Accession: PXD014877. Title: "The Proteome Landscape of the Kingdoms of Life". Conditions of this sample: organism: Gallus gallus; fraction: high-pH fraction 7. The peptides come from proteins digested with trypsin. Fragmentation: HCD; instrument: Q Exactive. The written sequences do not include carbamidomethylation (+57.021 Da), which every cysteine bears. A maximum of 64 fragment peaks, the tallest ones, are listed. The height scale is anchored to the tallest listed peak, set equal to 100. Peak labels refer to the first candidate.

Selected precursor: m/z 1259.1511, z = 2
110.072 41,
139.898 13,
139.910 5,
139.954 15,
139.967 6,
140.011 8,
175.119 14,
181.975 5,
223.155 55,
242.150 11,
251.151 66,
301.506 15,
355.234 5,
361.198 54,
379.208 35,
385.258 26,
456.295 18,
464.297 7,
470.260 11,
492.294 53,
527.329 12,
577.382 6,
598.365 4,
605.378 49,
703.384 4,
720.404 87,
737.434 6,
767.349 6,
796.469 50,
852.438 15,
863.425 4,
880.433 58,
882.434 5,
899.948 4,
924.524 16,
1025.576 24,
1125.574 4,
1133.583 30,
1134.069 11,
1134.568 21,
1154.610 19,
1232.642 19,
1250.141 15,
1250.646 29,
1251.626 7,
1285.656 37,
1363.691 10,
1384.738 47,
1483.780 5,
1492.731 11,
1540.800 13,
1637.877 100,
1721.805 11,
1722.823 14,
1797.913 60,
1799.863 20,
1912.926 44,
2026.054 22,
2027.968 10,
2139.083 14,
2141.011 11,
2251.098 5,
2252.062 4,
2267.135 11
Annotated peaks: 175.119 y1+ +R, 385.258 y3+ +PL, 456.295 y4+ +A, 527.329 y5+ +A, 598.365 y6+ +A, 796.469 y8+ +PT, 924.524 y10+ +GA, 1025.576 y11+ +T, 1154.610 y12+ +E, 1285.656 y13+ +M, 1384.738 y14+ +V, 1483.780 y15+ +V, 1540.800 y16+ +G, 1637.877 y17+ +P, 1797.913 y18+ +C, 1912.926 y19+ +D, 2139.083 y21+ +LL, 2267.135 y22+ +Q, 1134.069 y22++, 251.151 b2+ +HI, 379.208 b3+ +Q, 492.294 b4+ +L, 605.378 b5+ +L, 720.404 b6+ +D, 880.433 b7+ +C, 1133.583 b10+ +PGV, 1232.642 b11+ +V, 1363.691 b12+ +M, 1492.731 b13+ +E, 1721.805 b16+ +TGA, 1125.574 y22-NH3++, 361.198 b3-H2O+, 703.384 b6-NH3+, 223.155 a2+, 464.297 a4+, 577.382 a5+, 852.438 a7+, 1250.141 precursor-H2O++, 1250.646 precursor-NH3++, 242.150 IQ internal, 355.234 IQL internal, 470.260 QLLD internal, 110.072 immonium H, 1134.568 y22++ 13C, 1722.823 b16+ 13C
Peptide call: HIQLLDCPGVVMETGAPTAAAPLR
Match confidence: secure, 99%
PTMs: only the fixed ones
Chemical formula: C109H181N31O33S2
Mass error: -0.1 ppm
Explained intensity: 88%
Bonds covered: 19 of 23
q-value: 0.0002
From protein: G protein nucleolar 3 like (GN3L, A0A8V0X039)
Position in protein: 278-301
Organism: Gallus gallus
Observed mass: 2516.288 Da